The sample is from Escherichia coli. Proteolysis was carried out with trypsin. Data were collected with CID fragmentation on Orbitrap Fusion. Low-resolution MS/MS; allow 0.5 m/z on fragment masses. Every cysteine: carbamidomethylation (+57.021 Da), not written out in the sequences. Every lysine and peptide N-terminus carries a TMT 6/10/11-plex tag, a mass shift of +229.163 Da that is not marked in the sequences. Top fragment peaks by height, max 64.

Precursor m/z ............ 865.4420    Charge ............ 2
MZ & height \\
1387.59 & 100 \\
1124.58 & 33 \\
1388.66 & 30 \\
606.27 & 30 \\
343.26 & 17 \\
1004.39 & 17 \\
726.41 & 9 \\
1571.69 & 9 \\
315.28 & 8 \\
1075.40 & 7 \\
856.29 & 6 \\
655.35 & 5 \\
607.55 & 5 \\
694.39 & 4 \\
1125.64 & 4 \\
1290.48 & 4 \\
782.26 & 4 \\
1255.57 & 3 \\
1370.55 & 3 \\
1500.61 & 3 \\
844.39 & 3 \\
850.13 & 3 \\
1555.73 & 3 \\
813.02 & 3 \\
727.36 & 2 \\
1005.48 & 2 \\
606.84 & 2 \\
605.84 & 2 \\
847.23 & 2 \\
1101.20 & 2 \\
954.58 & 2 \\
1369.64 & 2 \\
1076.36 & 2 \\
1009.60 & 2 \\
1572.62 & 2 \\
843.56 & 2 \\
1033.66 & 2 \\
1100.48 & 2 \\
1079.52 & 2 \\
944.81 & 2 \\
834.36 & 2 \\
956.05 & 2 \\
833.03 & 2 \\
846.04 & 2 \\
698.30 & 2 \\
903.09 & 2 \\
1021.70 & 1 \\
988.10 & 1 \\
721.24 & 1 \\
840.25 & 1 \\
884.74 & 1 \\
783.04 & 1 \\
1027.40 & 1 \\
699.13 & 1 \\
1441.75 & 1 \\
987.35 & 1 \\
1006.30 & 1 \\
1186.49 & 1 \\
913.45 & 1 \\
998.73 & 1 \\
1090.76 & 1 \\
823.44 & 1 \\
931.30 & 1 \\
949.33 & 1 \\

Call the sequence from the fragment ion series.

At charge 2+, a precursor m/z of 865.4420 gives a neutral mass of 1728.869 Da.

The y ions, taken from the C-terminus, build up from water plus a proton (19.018):
y ion 606.27: +587.25 = residues left unassigned
y ion 721.24: +114.97 = D
y ion 1004.39: +283.15 = possibly P + W (order not shown)
y ion 1075.40: +71.01 = A
y ion 1290.48: +215.08 = possibly N + T, or Q + S (order not shown)
y ion 1387.59: +97.11 = P
Whole peptide (MH+) minus the last y ion: 342.29 = L/I with the terminal +229.16

From a start of one proton (1.007), the b ions read from the N-terminal end:
b1 343.26: +342.25 = L/I with the terminal +229.16
b ion 655.35: +312.09 = a mass that would fit R + R
b ion 726.41: +71.06 = A
b ion 823.44: +97.03 = P
b ion 1124.58: +301.14 = possibly D + W (order not shown)
b ion 1255.57: +130.99 = M
b ion 1555.73: +300.16 = possibly H + Y, or N + W (order not shown)
Subtract the last b ion from the whole peptide (MH+, less water): 156.14 = R

Given the precursor mass, the b ion at 823.44 and the y ion at 721.24 break bonds that are 186.20 apart: W

Putting the steps together: LP[215.08]APWDM[300.16]R. This is not a full sequence. I and L are not distinguished.

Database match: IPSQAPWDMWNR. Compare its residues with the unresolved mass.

215.08: SQ, 215.091 by calculation
300.16: WN, 300.122 by calculation
Peptide mass: 1728.861 Da (calculated).

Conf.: very high
Marked peaks: y(4) at 606.27; y(5) at 721.24; y(7) at 1004.39; y(8) at 1075.40; y(10) at 1290.48; y(11) at 1387.59; y(11)^2 at 694.39; b(1) at 343.26; b(4) at 655.35; b(5) at 726.41; b(6) at 823.44; b(8) at 1124.58; b(9) at 1255.57; b(11) at 1555.73; y(11)-NH3 at 1370.55; a(1) at 315.28; precursor-H2O^2 at 856.29; b(5) M+1 at 727.36; y(7) M+1 at 1005.48; y(8) M+1 at 1076.36; b(8) M+1 at 1125.64; y(11) M+1 at 1388.66